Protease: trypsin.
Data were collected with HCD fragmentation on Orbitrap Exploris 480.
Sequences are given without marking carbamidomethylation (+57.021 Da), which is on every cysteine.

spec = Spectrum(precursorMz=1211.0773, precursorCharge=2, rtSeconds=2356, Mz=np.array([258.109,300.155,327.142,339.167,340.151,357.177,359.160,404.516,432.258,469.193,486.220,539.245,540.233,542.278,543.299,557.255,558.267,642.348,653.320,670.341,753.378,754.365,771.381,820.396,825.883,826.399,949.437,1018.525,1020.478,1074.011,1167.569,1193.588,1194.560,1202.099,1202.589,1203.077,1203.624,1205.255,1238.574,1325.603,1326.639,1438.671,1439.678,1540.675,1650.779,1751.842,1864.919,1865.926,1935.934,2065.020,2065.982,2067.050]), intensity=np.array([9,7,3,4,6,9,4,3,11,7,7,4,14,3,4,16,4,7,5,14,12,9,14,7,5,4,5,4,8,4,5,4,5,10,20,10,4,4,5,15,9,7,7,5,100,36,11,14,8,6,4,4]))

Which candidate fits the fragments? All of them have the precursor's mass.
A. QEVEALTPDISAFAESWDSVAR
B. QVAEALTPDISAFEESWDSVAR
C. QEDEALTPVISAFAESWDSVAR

A fits best.

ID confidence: 99%
Identified fragments: 258.109 = b2, 300.155 = int(VEA), 339.167 = b3-H2O, 340.151 = b3-NH3, 357.177 = b3, 432.258 = y4, 469.193 = b4-NH3, 486.220 = b4, 539.245 = b5-H2O, 540.233 = b5-NH3, 557.255 = b5, 642.348 = a6, 653.320 = b6-NH3, 670.341 = b6, 753.378 = b7-H2O, 754.365 = b7-NH3, 771.381 = b7, 820.396 = y7, 825.883 = y15++, 949.437 = y8, 1020.478 = y9, 1074.011 = y20-NH3++, 1202.099 = prec-H2O++, 1202.589 = prec-NH3++, 1238.574 = y11, 1325.603 = y12, 1438.671 = y13, 1439.678 = y13 isotope, 1650.779 = y15, 1751.842 = y16, 1864.919 = y17, 1865.926 = y17 isotope, 1935.934 = y18, 2065.020 = y19